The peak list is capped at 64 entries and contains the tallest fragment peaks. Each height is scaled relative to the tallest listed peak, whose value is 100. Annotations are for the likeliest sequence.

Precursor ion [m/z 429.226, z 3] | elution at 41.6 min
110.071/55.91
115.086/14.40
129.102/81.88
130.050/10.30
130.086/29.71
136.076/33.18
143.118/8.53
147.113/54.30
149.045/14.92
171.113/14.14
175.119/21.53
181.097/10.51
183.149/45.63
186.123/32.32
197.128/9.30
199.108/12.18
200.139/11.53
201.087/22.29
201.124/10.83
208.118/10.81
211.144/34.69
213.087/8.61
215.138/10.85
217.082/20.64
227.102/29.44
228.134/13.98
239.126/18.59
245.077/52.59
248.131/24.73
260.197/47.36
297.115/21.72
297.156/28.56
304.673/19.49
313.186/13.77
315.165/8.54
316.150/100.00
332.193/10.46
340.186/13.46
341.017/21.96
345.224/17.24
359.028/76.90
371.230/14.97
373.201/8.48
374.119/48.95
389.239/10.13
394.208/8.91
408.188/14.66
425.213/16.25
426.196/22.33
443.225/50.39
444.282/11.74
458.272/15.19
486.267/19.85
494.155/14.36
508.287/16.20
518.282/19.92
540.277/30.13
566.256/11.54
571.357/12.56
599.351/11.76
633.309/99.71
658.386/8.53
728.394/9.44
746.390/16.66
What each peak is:
147.11 → y1 +K
260.20 → y2 +L
389.24 → y3 +E
518.28 → y4 +E
633.31 → y5 +D
746.39 → y6 +L
186.12 → b2 +GK
315.17 → b3 +E
443.23 → b4 +Q
540.28 → b5 +P
129.10 → y1-H2O
130.09 → y1-NH3
371.23 → y3-H2O
297.16 → b3-H2O
425.21 → b4-H2O
426.20 → b4-NH3
374.12 → internal-DEE
Proposed peptide: GKEQPLDEELK
Certainty: firm
PTMs: none | Monoisotopic mass: 1284.6561 Da | Matched intensity: 38% | Bonds covered: 9 of 10 | Protein: Sodium/potassium-transporting ATPase subunit alpha-1 (ATP1A1, Q08DA1) | Measured neutral mass: 1284.656 Da | Cleavage: one end was not made by the enzyme | Residues the ladder does not order: G1-K2

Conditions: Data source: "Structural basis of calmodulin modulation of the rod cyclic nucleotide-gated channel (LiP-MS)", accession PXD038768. Biological source: Bos taurus. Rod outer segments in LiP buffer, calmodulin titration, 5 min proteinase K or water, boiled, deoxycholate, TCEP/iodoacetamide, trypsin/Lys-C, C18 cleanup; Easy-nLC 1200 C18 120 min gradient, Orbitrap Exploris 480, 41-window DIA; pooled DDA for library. Recorded for this sample: material: rod outer segment membranes. For digestion, trypsin was used. The fragmentation method was HCD, and the measurements were made on Orbitrap Exploris 480.